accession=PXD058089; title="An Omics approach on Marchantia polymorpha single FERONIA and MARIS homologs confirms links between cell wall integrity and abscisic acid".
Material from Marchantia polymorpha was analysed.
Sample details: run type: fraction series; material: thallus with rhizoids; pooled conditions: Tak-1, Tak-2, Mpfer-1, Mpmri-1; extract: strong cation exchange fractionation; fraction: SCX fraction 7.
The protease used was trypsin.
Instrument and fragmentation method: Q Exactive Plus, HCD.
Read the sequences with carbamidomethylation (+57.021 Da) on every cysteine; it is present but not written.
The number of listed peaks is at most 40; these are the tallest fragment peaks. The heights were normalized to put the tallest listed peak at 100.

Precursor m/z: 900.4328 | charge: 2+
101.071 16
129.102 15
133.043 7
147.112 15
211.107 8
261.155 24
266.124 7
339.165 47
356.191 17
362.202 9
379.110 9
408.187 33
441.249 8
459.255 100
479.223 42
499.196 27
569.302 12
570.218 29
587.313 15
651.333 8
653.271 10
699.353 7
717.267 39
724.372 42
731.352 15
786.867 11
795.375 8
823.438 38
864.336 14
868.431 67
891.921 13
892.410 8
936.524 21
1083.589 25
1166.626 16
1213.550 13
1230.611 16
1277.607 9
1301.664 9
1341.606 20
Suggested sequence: [Gln->pyro-Glu]-QVQCAM[Oxidation]FIVHQPTNK, probability 99%
PTMs: cyclisation to pyroglutamate on the N-terminus and oxidation on M6 | Chemical formula: C78H122N22O23S2 | Monoisotopic mass: 1798.8495 Da | Intensity explained: 83% | Backbone bonds with an ion: 12 of 14 | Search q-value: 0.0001 | From protein: Ribulose bisphosphate carboxylase small subunit, chloroplastic (RBCS, A0A2R6WBM0) | Order not shown by the fragments: Q1-V2, A5-M6
Fragment assignments:
immonium Q	101.071
y1-H2O	129.102
immonium C(cam)	133.043
y1	147.112
b2	211.107
y2	261.155
internal HQ	266.124
b3	339.165
y3	362.202
internal CAM[Oxidation]	379.110
y4-H2O	441.249
y4	459.255
b4	499.196
y5-H2O	569.302
y5	587.313
y11^2+	651.333
b6-CH4SO	653.271
y12-CH4SO^2+	699.353
b6	717.267
y6	724.372
y12^2+	731.352
y13-NH3^2+	786.867
y13^2+	795.375
y7	823.438
b7	864.336
precursor-CH4SO^2+	868.431
precursor-NH3^2+	891.921
y8	936.524
y9	1083.589
y10-CH4SO	1166.626
b10	1213.550
b11-CH4SO	1277.607
y11	1301.664
b11	1341.606